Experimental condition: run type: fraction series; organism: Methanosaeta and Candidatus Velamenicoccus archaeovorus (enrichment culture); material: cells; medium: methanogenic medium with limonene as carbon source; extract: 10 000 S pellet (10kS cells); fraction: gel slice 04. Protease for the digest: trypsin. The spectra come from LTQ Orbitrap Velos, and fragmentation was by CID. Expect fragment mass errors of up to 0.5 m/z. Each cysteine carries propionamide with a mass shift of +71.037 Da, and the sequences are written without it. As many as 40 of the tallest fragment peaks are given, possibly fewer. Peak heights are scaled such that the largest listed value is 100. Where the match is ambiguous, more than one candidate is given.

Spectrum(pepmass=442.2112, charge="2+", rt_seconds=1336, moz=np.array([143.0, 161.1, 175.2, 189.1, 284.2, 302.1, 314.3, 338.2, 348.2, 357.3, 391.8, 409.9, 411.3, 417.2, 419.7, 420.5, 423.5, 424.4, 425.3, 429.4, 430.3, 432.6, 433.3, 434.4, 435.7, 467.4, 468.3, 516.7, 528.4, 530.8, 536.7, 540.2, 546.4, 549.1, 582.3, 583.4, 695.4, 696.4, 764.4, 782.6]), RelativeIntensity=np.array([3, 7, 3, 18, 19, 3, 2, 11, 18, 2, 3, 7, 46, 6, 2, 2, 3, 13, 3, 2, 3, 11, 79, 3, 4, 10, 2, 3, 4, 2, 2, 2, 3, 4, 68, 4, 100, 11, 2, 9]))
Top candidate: TSIDEYR
Estimated confidence: confident
Formula: C37H58N10O15
Calculated monoisotopic mass: 882.4083 Da
Error: -0.5 ppm
Share of listed intensity explained: 76%
Cleavages seen: 6 of 6
Measured neutral mass: 882.408 Da
Matched peaks: 161.1 is a2 | 175.2 is y1 | 189.1 is b2 | 284.2 is b3-H2O | 302.1 is b3 | 338.2 is y2 | 348.2 is y5^2 | 391.8 is y6^2 | 417.2 is b4 | 433.3 is precursor-H2O^2 | 467.4 is y3 | 468.3 is y3 isotope | 528.4 is b5-H2O | 546.4 is b5 | 582.3 is y4 | 583.4 is y4 isotope | 695.4 is y5 | 696.4 is y5 isotope | 764.4 is y6-H2O | 782.6 is y6